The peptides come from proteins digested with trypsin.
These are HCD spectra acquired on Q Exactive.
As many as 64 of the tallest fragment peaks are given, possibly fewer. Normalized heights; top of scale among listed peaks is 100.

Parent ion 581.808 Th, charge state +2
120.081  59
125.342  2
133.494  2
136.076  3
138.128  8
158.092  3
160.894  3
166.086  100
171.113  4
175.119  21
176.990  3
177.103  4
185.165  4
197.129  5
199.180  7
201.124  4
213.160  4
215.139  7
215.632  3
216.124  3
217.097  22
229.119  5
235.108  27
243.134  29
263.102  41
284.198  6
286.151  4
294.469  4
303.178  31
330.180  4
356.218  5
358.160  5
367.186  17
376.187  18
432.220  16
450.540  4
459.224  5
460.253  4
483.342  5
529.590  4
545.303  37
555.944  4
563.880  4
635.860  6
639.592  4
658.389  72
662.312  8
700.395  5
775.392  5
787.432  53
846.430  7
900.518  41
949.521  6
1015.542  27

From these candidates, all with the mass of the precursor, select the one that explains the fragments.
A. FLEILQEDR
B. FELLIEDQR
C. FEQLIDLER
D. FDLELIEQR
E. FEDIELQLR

D = FDLELIEQR.

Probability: 99%
Fragment matches: [(120.081, "immonium F"), (158.092, "y1-17"), (175.119, "y1"), (201.124, "int DL-28"), (215.139, "int LE-28"), (229.119, "int DL"), (235.108, "a2"), (243.134, "int LE"), (263.102, "b2"), (286.151, "y2-17"), (303.178, "y2"), (356.218, "int LEL"), (358.160, "int DLE"), (376.187, "b3"), (432.220, "y3"), (545.303, "y4"), (658.389, "y5"), (787.432, "y6"), (900.518, "y7"), (1015.542, "y8")]